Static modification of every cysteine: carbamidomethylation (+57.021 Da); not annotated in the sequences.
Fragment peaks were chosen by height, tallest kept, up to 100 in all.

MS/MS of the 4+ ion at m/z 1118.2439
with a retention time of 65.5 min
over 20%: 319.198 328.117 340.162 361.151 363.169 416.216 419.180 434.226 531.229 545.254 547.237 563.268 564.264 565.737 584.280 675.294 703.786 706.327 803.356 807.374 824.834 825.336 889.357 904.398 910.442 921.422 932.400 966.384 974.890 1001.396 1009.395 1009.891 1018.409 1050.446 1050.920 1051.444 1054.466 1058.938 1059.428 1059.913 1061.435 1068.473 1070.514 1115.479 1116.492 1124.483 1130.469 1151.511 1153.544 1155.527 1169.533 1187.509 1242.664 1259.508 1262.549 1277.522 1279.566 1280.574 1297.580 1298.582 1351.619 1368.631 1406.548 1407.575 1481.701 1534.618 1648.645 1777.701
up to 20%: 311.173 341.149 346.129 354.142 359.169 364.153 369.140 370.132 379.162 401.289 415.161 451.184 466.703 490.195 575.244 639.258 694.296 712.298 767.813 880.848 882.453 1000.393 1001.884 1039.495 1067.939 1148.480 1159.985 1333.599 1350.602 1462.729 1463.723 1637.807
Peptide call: SGHHQQQEESEEQNEGNSVLSGFSSEFLAQTFNTE[Methyl]EDTAK, 85%
Mods: methylation on E35
Chemical formula: C186H277N53O76
Calculated monoisotopic mass: 4468.9440 Da
Error: +0.6 ppm
Share of listed intensity explained: 66%
Cleavages seen: 26 of 39
Observed mass: 4468.946 Da
Peak annotations: 1169.53 = y10, 921.42 = y8, 434.23 = y4, 319.20 = y3, 563.27 = y5, 1368.63 = y12, 1061.44 = b9, 1059.43 = b19-NH3++, 807.37 = y7, 932.40 = b8, 1406.55 = b12, 1009.89 = b18-NH3++, 1277.52 = b11, 1280.57 = y11-NH3, 547.24 = b5, 706.33 = y6, 675.29 = b6, 419.18 = b4, 889.36 = b15++, 1018.41 = b18++, 1534.62 = b13, 803.36 = b7, 1298.58 = y11 13C, 904.40 = y8-NH3, 1297.58 = y11, 1009.40 = b18-H2O++, 1058.94 = b19-H2O++, 1481.70 = y13, 1777.70 = b15, 974.89 = b17++, 1187.51 = b22-H2O++, 531.23 = b9++, 545.25 = y5-H2O, 363.17 = int(TFN), 1151.51 = y10-H2O, 1130.47 = b10-H2O, 825.34 = b14++ 13C, 1124.48 = b20++, 1115.48 = b20-H2O++, 1259.51 = b11-H2O, 416.22 = y4-H2O, 966.38 = b17-NH3++, 824.83 = b14++, 1648.65 = b14, 703.79 = b12++, 565.74 = b10-H2O++, 639.26 = b11++, 451.18 = int(FSSE), 1067.94 = b19++, 712.30 = b19+++, 1148.48 = b10, 880.85 = b15-NH3++, 379.16 = int(SGFS), 767.81 = b13++, 466.70 = b8++, 415.16 = int(NEGN), 364.15 = int(SEF)

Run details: The peptides come from proteins digested with trypsin. Fragmentation was carried out by HCD.